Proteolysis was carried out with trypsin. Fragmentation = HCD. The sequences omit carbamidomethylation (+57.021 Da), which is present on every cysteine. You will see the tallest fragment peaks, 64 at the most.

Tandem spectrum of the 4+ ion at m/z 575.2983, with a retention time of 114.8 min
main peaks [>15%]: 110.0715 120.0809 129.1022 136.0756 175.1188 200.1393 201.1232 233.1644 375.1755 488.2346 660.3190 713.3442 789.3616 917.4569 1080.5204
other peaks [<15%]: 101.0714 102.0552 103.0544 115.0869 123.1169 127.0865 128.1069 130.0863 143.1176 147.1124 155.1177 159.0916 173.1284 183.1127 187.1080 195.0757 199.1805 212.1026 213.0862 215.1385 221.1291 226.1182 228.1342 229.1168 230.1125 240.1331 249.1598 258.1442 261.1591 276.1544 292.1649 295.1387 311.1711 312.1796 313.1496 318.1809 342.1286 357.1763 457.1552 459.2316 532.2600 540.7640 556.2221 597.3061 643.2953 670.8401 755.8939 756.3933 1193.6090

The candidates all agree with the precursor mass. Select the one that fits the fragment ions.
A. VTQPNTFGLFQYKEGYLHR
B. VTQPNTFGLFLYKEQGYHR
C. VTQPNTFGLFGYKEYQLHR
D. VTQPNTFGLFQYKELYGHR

B: VTQPNTFGLFLYKEQGYHR. Matched fragment ions of the b and y series: 7 for A, 14 for B, 7 for C and 8 for D.

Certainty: very high, 99%
Annotation: immonium Q = 101.0714, immonium E = 102.0552, immonium H = 110.0715, immonium F = 120.0809, immonium Y = 136.0756, a2 = 173.1284, y1 = 175.1188, b2-H2O = 183.1127, b2 = 201.1232, PN internal = 212.1026, QP internal = 226.1182, TQ internal = 230.1125, LF-CO internal = 233.1644, KE-H2O internal = 240.1331, KE internal = 258.1442, LF internal = 261.1591, YK internal = 292.1649, PNT-H2O internal = 295.1387, b3-H2O = 311.1711, y2 = 312.1796, PNT internal = 313.1496, FGL internal = 318.1809, y7++ = 459.2316, y4 = 532.2600, y8++ = 540.7640, y9++ = 597.3061, y5-NH3 = 643.2953, y5 = 660.3190, y10++ = 670.8401, y12++ = 755.8939, y12++ iso1 = 756.3933, y6 = 789.3616, y7 = 917.4569, y8 = 1080.5204, y9 = 1193.6090